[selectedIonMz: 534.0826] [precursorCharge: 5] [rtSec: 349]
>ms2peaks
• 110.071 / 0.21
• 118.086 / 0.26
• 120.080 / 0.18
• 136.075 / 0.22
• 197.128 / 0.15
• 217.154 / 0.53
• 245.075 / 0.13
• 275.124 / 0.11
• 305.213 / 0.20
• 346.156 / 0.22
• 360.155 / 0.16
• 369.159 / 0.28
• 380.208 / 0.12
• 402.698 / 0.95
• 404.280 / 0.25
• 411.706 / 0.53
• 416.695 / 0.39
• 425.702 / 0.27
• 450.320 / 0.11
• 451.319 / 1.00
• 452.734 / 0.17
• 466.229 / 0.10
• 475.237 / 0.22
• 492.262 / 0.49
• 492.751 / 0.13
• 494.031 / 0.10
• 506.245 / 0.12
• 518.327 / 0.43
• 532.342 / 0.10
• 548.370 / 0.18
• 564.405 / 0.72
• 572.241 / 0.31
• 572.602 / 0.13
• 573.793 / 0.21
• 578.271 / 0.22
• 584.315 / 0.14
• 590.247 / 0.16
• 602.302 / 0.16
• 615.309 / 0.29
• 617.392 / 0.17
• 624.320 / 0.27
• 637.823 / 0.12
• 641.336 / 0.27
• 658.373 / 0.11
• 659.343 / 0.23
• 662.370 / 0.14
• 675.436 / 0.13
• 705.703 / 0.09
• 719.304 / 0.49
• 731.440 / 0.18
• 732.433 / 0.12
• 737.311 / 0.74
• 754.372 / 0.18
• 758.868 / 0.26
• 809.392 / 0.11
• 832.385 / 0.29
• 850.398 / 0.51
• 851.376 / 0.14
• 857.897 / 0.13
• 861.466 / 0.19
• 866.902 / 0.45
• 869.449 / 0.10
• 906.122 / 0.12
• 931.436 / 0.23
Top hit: [TMTpro]-VQAQHDYTAT[Dehydrated]DTDELQLK[TMTpro] 40%; [TMTpro]-VQAQHDYT[Dehydrated]ATDTDELQLK[TMTpro] 25%; [TMTpro]-VQAQHDYTATD[Dehydrated]TDELQLK[TMTpro] 20%; [TMTpro]-VQAQHDYTATDT[Dehydrated]DELQLK[TMTpro] 10%
Source protein: Myc box-dependent-interacting protein 1 (BIN1, O00499); Location: 525-542; Protein's organism: Homo sapiens; Observed mass: 2665.377 Da
Fragment matches, taking the likeliest candidate:
- y1, 451.319
- y2, 564.405
- b6++, 492.262
- b13++, 866.902
- b8-H2O++, 615.309
- b8++, 624.320
- b11++, 758.868
- b1, 404.280
- b14++, 931.436
- immonium Y, 136.075
- b7++, 573.793
- immonium H, 110.071
- tag ion, 305.213
- b4, 731.440
- b13-H2O++, 857.897
- y3-NH3, 675.436
- b12++, 809.392
- b2, 532.342

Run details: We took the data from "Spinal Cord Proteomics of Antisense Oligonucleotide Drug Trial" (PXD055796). The sample analysed here came from Homo sapiens. Proteins were digested with trypsin. The spectra come from Orbitrap Astral, and fragmentation was by HCD.